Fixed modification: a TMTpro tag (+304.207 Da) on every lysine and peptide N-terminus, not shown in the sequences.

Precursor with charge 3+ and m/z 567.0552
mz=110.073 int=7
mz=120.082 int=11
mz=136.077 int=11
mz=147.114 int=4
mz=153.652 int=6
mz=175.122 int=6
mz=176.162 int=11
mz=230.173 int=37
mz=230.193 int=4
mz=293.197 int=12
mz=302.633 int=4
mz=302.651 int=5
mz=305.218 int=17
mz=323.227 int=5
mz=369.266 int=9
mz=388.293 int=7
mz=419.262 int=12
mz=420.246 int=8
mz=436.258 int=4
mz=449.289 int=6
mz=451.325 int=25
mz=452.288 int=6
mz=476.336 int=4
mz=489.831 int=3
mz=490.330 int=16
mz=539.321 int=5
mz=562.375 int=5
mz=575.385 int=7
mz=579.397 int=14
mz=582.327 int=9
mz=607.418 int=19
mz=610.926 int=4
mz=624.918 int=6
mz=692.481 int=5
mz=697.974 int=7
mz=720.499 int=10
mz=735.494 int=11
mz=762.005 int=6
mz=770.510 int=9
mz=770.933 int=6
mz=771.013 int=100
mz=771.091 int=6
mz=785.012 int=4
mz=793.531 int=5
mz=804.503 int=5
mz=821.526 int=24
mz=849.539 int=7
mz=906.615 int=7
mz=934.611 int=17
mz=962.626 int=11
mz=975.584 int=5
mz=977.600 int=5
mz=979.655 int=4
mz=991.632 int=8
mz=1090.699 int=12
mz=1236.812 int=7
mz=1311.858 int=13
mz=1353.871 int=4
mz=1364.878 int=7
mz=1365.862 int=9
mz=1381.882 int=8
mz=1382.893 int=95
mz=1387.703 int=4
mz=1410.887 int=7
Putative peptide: KLQ(+0.98)IGVK, 0.99
Elemental formula: C60[13C]21H142N12[15N]6O19 | Error: +12.5 ppm | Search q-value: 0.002 | Precursor neutral mass: 1698.144 Da | Order not shown by the fragments: none
Fragment matches: 305.218 (cleaved tag); 369.266 (b1(2+)); 451.325 (y1); 490.330 (b3(2+)); 575.385 (b5(2+)); 607.418 (y3); 624.918 (b6(2+)); 720.499 (y4); 849.539 (y5); 962.626 (y6); 979.655 (b3)

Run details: Biological source: Mus musculus. Sample details: material: whole brain. Digestion protease: trypsin. Note that the data were acquired on Q Exactive HF-X with HCD fragmentation.